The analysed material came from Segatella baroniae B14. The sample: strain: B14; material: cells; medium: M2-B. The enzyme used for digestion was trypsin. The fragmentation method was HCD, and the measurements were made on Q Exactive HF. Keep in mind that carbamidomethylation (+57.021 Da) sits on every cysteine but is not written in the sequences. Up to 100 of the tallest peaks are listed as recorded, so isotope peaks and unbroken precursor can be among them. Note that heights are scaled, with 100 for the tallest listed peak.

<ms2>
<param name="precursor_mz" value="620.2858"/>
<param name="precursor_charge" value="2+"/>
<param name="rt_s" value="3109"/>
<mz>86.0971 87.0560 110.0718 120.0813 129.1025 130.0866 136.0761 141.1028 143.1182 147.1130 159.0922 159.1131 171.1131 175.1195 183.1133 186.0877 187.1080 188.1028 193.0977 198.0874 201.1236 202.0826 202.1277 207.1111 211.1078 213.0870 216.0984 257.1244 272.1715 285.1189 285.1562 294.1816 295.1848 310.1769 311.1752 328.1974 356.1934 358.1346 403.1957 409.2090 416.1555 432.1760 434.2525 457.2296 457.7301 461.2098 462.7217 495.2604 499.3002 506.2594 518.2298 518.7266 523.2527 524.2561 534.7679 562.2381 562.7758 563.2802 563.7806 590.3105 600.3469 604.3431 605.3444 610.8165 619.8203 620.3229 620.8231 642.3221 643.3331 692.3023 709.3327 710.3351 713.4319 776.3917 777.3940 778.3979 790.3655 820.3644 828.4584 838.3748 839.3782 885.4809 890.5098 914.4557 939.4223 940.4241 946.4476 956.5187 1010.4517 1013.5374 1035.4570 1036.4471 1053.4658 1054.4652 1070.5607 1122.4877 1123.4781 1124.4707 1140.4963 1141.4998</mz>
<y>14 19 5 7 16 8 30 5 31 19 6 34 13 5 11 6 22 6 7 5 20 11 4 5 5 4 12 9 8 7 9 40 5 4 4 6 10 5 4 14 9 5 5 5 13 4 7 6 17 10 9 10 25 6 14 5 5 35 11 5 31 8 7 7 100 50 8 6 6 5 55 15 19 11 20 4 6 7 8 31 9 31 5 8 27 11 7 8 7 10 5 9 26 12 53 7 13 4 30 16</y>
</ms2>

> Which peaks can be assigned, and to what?
147.1130 y1 +K, 294.1816 y2 +F, 409.2090 y3 +D, 523.2527 y4 +N, 709.3327 y5 +W, 838.3748 y6 +E, 939.4223 y7 +T, 1053.4658 y8 +N, 1140.4963 y9 +S, 187.1080 b2 +VS, 129.1025 y1-H2O, 130.0866 y1-NH3, 692.3023 y5-NH3, 820.3644 y6-H2O, 461.2098 y7-H2O^2, 1035.4570 y8-H2O, 1036.4471 y8-NH3, 518.2298 y8-H2O^2, 518.7266 y8-NH3^2, 1122.4877 y9-H2O, 1123.4781 y9-NH3, 562.2381 y9-NH3^2, 159.1131 a2, 416.1555 internal WND, 432.1760 internal SNTE, 87.0560 N immonium, 120.0813 F immonium, 159.0922 W immonium, 295.1848 y2+i, 524.2561 y4+i, 710.3351 y5+i, 839.3782 y6+i, 940.4241 y7+i, 1054.4652 y8+i, 1141.4998 y9+i

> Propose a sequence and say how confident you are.
1. VSNTEWNDFK: near certain, 99%
Further peaks fit a co-eluting peptide: AVGGAGDITGGLPR (2+, m/z 620.84): 171.1131 b2, 175.1195 y1, 272.1715 y2, 285.1562 b4, 356.1934 b5, 499.3002 y5, 600.3469 y6, 713.4319 y7, 828.4584 y8, 885.4809 y9, 956.5187 y10, 1013.5374 y11, 1070.5607 y12